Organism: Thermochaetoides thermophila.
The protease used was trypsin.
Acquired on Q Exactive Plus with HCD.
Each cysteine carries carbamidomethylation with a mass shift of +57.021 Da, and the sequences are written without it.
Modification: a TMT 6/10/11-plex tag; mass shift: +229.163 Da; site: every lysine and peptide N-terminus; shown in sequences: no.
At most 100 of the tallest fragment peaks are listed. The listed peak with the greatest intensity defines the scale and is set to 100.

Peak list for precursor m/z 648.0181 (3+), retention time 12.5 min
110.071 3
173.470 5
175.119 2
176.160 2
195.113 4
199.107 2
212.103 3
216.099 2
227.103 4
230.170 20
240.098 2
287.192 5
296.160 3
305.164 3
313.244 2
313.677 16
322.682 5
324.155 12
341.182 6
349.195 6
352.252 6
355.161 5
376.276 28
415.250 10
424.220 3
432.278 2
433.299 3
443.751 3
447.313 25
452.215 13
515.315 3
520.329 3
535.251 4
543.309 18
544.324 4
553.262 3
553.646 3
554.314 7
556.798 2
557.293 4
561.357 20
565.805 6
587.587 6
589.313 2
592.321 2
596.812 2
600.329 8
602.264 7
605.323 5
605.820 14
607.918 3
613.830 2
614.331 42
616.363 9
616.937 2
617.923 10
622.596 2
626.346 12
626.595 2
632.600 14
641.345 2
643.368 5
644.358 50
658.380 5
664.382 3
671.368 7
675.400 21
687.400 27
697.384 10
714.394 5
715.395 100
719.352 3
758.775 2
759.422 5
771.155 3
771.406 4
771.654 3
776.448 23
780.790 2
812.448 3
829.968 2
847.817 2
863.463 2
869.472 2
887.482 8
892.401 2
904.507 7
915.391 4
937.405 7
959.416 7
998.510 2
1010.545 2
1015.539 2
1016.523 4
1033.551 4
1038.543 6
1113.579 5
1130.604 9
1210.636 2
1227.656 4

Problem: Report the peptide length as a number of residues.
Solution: Its length is 14 residues.

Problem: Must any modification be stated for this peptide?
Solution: None.

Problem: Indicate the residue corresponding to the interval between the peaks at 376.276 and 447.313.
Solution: The distance between the peaks is 71.037, which fits the residue mass of alanine (A), 71.037.

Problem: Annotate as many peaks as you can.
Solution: 376.276 y1; 447.313 y2; 561.357 y3; 675.400 y4; 776.448 y5; 904.507 y6; 1033.551 y7; 1130.604 y8; 565.805 y8^2; 1227.656 y9; 614.331 y9^2; 287.192 b1; 415.250 b2; 543.309 b3; 644.358 b4; 715.395 b5; 812.448 b6; 1038.543 b8; 544.324 y3-NH3; 658.380 y4-NH3; 759.422 y5-NH3; 887.482 y6-NH3; 443.751 y6-H2O^2; 1015.539 y7-H2O; 1016.523 y7-NH3; 1113.579 y8-NH3; 556.798 y8-H2O^2; 557.293 y8-NH3^2; 1210.636 y9-NH3; 605.323 y9-H2O^2; 605.820 y9-NH3^2; 626.346 b4-H2O; 697.384 b5-H2O; 515.315 a3; 616.363 a4; 687.400 a5; 1010.545 a8; 195.113 internal-PP; 199.107 internal-PE-CO; 216.099 internal-TN; 227.103 internal-PE; 324.155 internal-PPE; 355.161 internal-PEQ; 452.215 internal-PPEQ; 553.262 internal-PPEQT; 230.170 cleaved tag

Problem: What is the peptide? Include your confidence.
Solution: GQQTAPPEQTNNAK 99%

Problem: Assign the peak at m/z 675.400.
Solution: m/z 675.400 is y4: the last 4 residues (NNAK), charge 1+.

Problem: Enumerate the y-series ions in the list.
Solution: y1, y2, y3, y4, y5, y6, y7, y8 and y9.

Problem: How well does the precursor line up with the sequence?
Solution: theoretical_mz=648.0180; error=+0.2 ppm.